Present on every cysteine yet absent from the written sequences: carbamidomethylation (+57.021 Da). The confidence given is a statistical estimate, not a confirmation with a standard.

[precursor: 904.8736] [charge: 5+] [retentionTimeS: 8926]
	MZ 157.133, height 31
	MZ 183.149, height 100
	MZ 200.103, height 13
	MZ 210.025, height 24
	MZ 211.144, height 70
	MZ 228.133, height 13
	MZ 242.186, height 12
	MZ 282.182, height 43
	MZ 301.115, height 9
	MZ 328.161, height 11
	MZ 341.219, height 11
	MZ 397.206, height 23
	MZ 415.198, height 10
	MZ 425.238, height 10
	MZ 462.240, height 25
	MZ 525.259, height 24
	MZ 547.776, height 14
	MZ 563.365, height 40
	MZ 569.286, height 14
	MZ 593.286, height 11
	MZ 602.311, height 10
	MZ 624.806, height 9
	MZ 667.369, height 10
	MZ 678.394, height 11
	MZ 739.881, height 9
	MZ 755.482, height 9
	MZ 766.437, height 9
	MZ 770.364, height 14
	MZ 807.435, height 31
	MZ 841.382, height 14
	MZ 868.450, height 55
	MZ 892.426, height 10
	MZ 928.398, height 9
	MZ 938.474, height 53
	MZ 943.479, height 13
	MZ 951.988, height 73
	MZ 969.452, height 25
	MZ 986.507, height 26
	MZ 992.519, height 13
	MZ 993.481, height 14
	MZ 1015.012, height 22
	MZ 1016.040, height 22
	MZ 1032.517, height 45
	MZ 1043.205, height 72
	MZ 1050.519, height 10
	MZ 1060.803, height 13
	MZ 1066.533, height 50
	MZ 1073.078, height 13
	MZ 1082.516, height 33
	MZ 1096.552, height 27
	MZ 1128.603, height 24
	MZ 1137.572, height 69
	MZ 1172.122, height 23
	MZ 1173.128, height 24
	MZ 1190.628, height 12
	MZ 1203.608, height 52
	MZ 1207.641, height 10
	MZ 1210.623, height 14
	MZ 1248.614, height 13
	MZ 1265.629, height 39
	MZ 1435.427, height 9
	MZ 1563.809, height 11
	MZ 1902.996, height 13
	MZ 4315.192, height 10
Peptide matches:
1) LAPLADNMQAQLKPLAENMQAQLKPLVDNVQAQMEDLFRK | highly likely, 85%
Calculated monoisotopic mass: 4519.3389 Da
Precursor mass error: -1.6 ppm
Intensity explained: 43%
Cleavages seen: 13 of 39
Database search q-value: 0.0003
Protein match: Type-4 ice-structuring protein (AFP4, B5X6Y1)
Protein positions: 71-110
Organism: Salmo salar
Peak annotations:
ion	m/z
y16²⁺	951.988
y9	1137.572
y7	938.474
y8	1066.533
b3	282.182
y4	563.365
y10	1265.629
a2	157.133
y6	807.435
b31³⁺	1128.603
y8-NH3²⁺	525.259
y20²⁺	1172.122
internal-PLAD	397.206
y17²⁺	1016.040
y9²⁺	569.286
y16	1902.996
y10-NH3	1248.614
y16-NH3²⁺	943.479
y5	678.394
internal-QAQ	328.161
y27²⁺	1563.809
internal-PLVD	425.238
y10-NH3²⁺	624.806
y12²⁺	739.881
internal-ADN	301.115

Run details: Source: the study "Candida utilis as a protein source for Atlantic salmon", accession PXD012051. Sample: Salmo salar. Sample conditions: material: blood plasma. Protease: trypsin. Spectra from Q Exactive.